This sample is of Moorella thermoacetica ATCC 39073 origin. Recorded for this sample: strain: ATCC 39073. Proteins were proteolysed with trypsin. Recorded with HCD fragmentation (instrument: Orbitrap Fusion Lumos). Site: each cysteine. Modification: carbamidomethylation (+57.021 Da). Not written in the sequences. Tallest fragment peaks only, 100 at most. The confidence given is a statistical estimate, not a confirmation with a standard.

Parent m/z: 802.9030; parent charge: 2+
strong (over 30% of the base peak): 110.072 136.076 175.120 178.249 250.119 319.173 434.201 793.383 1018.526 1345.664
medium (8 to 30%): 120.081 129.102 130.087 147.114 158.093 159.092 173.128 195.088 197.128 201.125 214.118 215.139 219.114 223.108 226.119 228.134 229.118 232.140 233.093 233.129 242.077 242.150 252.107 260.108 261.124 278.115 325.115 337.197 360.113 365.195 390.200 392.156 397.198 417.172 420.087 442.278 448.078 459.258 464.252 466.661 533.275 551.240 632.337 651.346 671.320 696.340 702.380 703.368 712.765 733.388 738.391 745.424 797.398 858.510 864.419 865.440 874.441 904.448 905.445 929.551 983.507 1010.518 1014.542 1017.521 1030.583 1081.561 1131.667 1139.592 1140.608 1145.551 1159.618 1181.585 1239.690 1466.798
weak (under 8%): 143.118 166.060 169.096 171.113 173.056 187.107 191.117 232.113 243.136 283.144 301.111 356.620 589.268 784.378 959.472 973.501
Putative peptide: VCGEETALLASIEGR, probability 90%
Modified residues: only the fixed ones
Chemical formula: C66H113N19O25S
Precursor error: +2.4 ppm
Share of listed intensity explained: 13%
Peptide ends: one end was not made by the enzyme
Labelled peaks:
158.093  y1-NH3
175.120  y1
232.113  a2
232.140  y2
260.108  b2
632.337  y6
745.424  y7
858.510  y8
929.551  y9
1030.583  y10
1159.618  y11